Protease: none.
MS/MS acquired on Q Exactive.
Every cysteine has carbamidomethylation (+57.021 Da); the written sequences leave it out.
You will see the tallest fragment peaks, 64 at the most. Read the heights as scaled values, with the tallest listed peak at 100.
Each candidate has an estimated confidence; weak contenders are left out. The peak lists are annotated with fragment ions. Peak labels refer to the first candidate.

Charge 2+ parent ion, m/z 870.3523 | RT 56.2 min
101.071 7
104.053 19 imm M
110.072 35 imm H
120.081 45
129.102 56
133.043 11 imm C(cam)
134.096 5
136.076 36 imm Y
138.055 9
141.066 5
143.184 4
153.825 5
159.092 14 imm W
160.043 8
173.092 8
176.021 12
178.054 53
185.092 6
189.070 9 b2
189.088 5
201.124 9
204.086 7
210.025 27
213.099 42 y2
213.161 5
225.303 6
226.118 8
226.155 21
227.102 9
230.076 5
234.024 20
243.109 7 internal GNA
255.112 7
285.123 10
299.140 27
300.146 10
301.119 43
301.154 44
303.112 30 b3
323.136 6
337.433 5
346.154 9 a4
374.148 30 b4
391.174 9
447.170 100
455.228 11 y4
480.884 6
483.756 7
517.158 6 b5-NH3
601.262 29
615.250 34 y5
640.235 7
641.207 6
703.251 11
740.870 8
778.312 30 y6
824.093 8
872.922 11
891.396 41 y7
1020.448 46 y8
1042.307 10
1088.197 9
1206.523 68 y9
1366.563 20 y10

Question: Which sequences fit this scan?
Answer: MGNACWELYCLEHG 99%

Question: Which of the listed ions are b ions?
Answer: b2, b3 and b4.